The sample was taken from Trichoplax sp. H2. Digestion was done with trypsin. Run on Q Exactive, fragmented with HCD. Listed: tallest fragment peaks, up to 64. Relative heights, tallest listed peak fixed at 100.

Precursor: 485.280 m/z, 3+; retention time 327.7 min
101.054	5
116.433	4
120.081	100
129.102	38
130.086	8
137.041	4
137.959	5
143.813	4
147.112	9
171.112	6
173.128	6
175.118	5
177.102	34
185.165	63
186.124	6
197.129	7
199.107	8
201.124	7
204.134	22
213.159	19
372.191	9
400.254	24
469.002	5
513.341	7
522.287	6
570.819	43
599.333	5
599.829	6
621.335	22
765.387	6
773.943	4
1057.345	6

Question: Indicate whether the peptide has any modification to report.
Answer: None to report.

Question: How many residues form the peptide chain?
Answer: The peptide has 14 residues.

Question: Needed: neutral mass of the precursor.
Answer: A neutral mass of 1452.818 Da follows from (m/z − 1.00728) × 3.

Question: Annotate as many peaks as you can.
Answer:
m/z 147.11: y1 +K
m/z 204.13: y2 +G
m/z 400.25: y4 +PV
m/z 513.34: y5 +I
m/z 522.29: y10^2
m/z 570.82: y11^2 +P
m/z 621.34: y12^2 +T
m/z 213.16: b2 +IV
m/z 129.10: y1-18
m/z 130.09: y1-17
m/z 186.12: y2-18
m/z 185.17: a2
m/z 171.11: internal-TP-28
m/z 173.13: internal-VT-28
m/z 197.13: internal-PV
m/z 199.11: internal-TP
m/z 201.12: internal-VT

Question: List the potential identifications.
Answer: IVTPEGTKDIPVGK - almost certain

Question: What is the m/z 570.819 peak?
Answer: At m/z 570.819 the ion is y11^2, which denotes the last 11 residues (PEGTKDIPVGK), charge 2+.

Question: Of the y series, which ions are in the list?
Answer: y1, y2, y4, y5, y10, y11 and y12.

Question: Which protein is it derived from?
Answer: Acetyltransferase component of pyruvate dehydrogenase complex (TRIADDRAFT_50632, B3S488, Trichoplax adhaerens), residues 46 to 59.

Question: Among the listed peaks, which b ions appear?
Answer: b2.